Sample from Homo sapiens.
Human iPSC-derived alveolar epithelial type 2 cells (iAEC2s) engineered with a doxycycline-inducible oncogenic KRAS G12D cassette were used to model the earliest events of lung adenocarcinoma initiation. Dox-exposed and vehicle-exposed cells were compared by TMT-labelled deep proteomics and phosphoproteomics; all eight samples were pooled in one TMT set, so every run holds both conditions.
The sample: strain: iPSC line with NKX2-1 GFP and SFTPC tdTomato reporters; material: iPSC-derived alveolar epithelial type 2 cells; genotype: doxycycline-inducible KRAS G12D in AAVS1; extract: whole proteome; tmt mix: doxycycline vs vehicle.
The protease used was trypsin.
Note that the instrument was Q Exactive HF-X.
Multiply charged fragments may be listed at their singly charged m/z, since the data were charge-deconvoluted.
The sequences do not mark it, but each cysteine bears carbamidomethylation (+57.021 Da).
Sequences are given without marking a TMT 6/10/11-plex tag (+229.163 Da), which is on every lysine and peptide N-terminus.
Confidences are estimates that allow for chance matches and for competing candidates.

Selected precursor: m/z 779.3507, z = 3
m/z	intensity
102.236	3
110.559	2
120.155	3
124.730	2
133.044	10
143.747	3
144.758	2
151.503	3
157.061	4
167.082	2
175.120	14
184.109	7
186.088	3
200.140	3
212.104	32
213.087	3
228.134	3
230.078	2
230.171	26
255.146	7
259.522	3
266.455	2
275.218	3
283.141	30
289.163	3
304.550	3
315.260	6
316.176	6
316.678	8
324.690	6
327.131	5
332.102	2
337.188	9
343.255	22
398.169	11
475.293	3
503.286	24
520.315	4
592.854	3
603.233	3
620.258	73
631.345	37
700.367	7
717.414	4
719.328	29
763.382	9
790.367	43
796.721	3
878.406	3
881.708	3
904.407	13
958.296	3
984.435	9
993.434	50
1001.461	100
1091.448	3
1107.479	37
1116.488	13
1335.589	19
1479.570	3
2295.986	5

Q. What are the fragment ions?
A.
y(1): 175.120
y(2): 289.163
y(5): 620.258
y(6): 719.328
y(7): 790.367
y(8): 904.407
y(9): 1001.461
y(10): 1116.488
b(1): 343.255
b(2): 503.286
b(3): 631.345
b(5): 878.406
b(6): 993.434
b(7): 1107.479
b(9): 1335.589
y(5)-NH3: 603.233
y(9)-NH3: 984.435
a(1): 315.260
a(2): 475.293
internal PN-CO: 184.109
internal NA: 186.088
internal NI-CO: 200.140
internal PN: 212.104
internal DP: 213.087
internal NI: 228.134
internal DN: 230.078
internal PNA: 283.141
internal DPN: 327.131
internal GNC: 332.102
internal DPNA: 398.169
C(cam) immonium: 133.044
intact tag: 230.171

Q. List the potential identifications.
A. LCQCSDNIDPNAVGNCNR - 0.99

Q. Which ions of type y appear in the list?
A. y1, y2, y5, y6, y7, y8, y9 and y10.

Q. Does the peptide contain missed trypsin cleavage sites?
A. No missed sites.

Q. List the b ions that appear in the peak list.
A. b1, b2, b3, b5, b6, b7 and b9.